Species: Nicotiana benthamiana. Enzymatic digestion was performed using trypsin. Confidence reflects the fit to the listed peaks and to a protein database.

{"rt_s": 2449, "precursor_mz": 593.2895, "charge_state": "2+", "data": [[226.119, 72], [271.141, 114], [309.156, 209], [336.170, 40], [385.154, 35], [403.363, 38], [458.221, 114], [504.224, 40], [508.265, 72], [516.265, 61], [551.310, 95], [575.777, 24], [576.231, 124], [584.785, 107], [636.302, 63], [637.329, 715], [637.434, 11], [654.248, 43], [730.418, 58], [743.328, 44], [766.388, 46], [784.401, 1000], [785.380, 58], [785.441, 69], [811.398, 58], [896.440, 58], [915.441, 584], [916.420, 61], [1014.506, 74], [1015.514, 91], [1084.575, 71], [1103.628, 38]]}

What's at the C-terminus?
Arginine [R].

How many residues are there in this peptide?
A total of 10 residues.

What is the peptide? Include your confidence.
{"GNVMFSFLDR": "high, 99%"}

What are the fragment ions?
271.141 is b3+, 385.154 is b4-NH3+, 458.221 is y7++, 584.785 is p-NH3++, 637.329 is y5+, 766.388 is y6-H2O+, 784.401 is y6+, 896.440 is b8+, 915.441 is y7+, 1014.506 is y8+, 1015.514 is y8+ iso1

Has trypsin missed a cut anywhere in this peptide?
No, none.

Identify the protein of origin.
Large ribosomal subunit protein uL5c (LOC104230889, A0A1U7WU21, Nicotiana sylvestris), residues 152 to 161; it is shared, with other genes numbering 1.